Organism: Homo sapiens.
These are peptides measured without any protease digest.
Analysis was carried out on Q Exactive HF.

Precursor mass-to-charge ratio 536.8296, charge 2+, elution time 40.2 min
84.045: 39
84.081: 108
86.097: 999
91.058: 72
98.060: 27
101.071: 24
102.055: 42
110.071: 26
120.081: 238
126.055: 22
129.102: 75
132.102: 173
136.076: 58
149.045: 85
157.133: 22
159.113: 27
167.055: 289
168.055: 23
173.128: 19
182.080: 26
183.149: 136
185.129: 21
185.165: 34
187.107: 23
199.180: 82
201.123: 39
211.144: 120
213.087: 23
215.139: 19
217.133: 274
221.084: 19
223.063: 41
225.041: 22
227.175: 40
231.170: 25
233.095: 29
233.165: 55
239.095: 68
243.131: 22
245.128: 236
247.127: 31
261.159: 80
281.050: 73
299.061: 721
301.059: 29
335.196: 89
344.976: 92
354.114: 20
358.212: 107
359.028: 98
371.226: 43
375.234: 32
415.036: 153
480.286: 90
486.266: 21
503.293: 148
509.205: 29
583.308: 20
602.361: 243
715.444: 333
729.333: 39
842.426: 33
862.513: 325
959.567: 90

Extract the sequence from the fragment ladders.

Precursor m/z = 536.8296, charge = 2+, neutral mass = 1071.645 Da.

y series from the C-terminal end, starting value H2O + H+ (19.018):
y(n) 375.234: +356.216 = a gap, left open
y(n) 503.293: +128.059 = Q
y(n) 602.361: +99.068 = V
y(n) 715.444: +113.083 = L/I
y(n) 862.513: +147.069 = F
y(n) 959.567: +97.054 = P
From: last y ion; to: whole peptide (MH+); difference: 113.08 = L/I

Reading from the N-terminal end, the b series starts at a proton (1.007):
b2 211.144: +210.137 = a gap that may be L/I + P (this step gives no order)
b3 358.212: +147.068 = F

These singly charged ions give only part of the sequence: LPFLVQ<356.216>. L stands for leucine or isoleucine, which have the same mass.

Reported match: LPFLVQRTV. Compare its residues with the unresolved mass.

356.216 = RTV (calculated 356.217)
The whole peptide comes to 1071.644 Da, against 1071.645 measured.

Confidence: very high, 99%
Fragment annotation:
| m/z | ion |
|---|---|
| 84.045 | immonium Q-NH3 |
| 86.097 | immonium L/I |
| 101.071 | immonium Q |
| 120.081 | immonium F |
| 183.149 | a2 |
| 201.123 | y2-H2O |
| 211.144 | b2 |
| 217.133 | internal PF-CO |
| 233.165 | internal FL-CO |
| 245.128 | internal PF |
| 261.159 | internal FL |
| 358.212 | b3 |
| 375.234 | y3 |
| 480.286 | y8++ |
| 486.266 | y4-NH3 |
| 503.293 | y4 |
| 602.361 | y5 |
| 715.444 | y6 |
| 862.513 | y7 |
| 959.567 | y8 |